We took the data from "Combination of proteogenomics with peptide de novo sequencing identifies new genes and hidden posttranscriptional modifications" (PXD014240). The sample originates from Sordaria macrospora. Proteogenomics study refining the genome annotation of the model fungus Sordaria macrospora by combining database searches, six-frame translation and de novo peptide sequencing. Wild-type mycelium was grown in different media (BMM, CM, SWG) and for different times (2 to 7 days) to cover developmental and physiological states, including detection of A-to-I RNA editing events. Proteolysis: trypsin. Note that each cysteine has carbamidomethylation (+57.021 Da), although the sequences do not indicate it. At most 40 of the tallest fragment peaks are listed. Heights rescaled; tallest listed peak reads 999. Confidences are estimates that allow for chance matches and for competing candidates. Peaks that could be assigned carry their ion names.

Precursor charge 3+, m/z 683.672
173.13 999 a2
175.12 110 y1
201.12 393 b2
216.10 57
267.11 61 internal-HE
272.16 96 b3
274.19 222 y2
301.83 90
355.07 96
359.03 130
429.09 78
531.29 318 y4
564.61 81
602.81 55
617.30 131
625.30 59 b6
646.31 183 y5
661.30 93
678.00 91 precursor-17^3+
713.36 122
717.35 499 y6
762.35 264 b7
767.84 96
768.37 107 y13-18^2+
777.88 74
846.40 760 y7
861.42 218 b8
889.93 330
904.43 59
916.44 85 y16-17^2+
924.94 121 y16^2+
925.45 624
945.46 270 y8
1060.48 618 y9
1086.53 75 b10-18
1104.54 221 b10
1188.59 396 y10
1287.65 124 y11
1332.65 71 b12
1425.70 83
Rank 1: SLASHEHVKDVEADQEVR 0.99
Elemental formula: C85H137N27O32
Share of listed intensity explained: 74%
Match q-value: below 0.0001
Measured neutral mass: 2047.994 Da
Specificity: one end was not made by the enzyme